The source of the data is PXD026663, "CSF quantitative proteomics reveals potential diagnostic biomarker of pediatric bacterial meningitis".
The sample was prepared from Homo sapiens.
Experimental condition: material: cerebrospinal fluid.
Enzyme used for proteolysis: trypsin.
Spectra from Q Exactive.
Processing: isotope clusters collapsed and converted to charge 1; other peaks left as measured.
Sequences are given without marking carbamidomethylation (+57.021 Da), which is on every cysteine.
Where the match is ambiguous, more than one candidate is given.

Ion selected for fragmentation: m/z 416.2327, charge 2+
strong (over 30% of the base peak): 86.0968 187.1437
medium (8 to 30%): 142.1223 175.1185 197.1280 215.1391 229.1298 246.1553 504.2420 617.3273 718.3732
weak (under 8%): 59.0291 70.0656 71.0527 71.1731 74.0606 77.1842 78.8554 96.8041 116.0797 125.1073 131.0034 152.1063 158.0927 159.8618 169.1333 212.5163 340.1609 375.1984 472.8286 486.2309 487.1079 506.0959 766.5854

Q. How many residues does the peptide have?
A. 7 residues in total.

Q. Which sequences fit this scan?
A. LTLEEAR - near certain, 99%

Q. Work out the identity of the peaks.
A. {"immonium T": 74.06, "immonium L/I": 86.10, "y1-17": 158.09, "y1": 175.12, "a2": 187.14, "b2-18": 197.13, "b2": 215.14, "y2-17": 229.13, "y2": 246.16, "y3": 375.20, "y4-18": 486.23, "y4": 504.24, "y5": 617.33, "y6": 718.37}

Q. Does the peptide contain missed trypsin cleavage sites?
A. None.

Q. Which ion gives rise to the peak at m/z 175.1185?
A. That's y1 at m/z 175.1185, in other words the last residue (R), charge 1+.

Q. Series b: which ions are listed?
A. b2.

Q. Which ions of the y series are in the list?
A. y1, y2, y3, y4, y5 and y6.